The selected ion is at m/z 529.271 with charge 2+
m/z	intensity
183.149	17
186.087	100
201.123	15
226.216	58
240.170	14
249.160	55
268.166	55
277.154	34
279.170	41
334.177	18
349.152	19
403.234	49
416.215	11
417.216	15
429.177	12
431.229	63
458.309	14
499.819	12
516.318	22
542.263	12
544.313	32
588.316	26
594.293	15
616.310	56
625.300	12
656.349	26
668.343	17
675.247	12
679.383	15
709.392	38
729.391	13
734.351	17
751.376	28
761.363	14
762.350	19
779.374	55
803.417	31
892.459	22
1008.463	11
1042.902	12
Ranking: {"GQYPGLYLF": "almost certain, 98%"}
Modifications: none
Molecular formula: C53H72N10O13
Calculated monoisotopic mass: 1056.5280 Da
Share of listed intensity explained: 54%
Bonds covered: 5 of 8
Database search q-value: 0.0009
From protein: DNA-directed RNA polymerase I subunit RPA135 (RPA135, P22138)
Specificity: one end was not made by the enzyme
Matched peaks:
183.149	17	?
186.087	100	b2
201.123	15	?
226.216	58	?
240.170	14	?
249.160	55	?
268.166	55	int PGL
277.154	34	?
279.170	41	y2
334.177	18	int GLY
349.152	19	b3
403.234	49	?
416.215	11	?
417.216	15	?
429.177	12	b4-NH3
431.229	63	int YPGL
458.309	14	?
499.819	12	?
516.318	22	?
542.263	12	?
544.313	32	int PGLYL
588.316	26	a6
594.293	15	?
616.310	56	b6
625.300	12	?
656.349	26	?
668.343	17	?
675.247	12	?
679.383	15	?
709.392	38	y6
729.391	13	?
734.351	17	?
751.376	28	a7
761.363	14	b7-H2O
762.350	19	b7-NH3
779.374	55	b7
803.417	31	?
892.459	22	b8
1008.463	11	?
1042.902	12	?

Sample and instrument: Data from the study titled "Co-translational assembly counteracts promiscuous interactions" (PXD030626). The sample was sourced from Saccharomyces cerevisiae. Experimental condition: material: affinity pull-down eluate. Proteolysis was carried out with trypsin. MS/MS acquired on Orbitrap Fusion Lumos. Fragments with a clear isotope pattern were recalculated as singly charged ions.